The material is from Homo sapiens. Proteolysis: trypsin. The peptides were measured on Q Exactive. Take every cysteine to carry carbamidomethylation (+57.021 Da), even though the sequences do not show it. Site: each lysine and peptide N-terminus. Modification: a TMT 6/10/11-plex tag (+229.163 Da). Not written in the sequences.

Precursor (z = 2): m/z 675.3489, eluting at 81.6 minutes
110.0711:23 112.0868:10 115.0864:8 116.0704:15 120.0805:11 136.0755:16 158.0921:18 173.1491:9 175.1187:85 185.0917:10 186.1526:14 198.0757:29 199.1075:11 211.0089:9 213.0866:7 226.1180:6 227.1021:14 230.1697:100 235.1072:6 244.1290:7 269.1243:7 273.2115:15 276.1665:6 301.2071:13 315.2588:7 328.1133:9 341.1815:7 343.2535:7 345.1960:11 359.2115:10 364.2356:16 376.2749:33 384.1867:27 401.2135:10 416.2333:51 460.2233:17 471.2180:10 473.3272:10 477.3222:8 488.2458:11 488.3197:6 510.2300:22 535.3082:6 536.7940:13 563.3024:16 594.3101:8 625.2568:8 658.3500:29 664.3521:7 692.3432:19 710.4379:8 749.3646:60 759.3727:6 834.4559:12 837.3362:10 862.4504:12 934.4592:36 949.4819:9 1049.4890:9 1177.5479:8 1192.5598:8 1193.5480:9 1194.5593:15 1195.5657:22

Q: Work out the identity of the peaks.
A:
230.1697 → cleaved tag
175.1187 → y1
749.3646 → b5
416.2333 → b2
934.4592 → y8
658.3500 → y6
384.1867 → y3-NH3
692.3432 → b4
158.0921 → y1-NH3
563.3024 → b3
273.2115 → a1
227.1021 → internal PE
301.2071 → b1
862.4504 → b6
834.4559 → a6
199.1075 → internal PE-CO
120.0805 → immonium F
488.2458 → y4
112.0868 → immonium R-NH3
401.2135 → y3
185.0917 → internal SP
471.2180 → y4-NH3
949.4819 → b7
1049.4890 → y9
664.3521 → a4
535.3082 → a3

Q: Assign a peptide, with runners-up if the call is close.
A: ADFQ[+0.9840]GISPER (0.99)

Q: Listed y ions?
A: y1, y3, y4, y6, y8 and y9.

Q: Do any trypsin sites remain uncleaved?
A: No missed cleavages.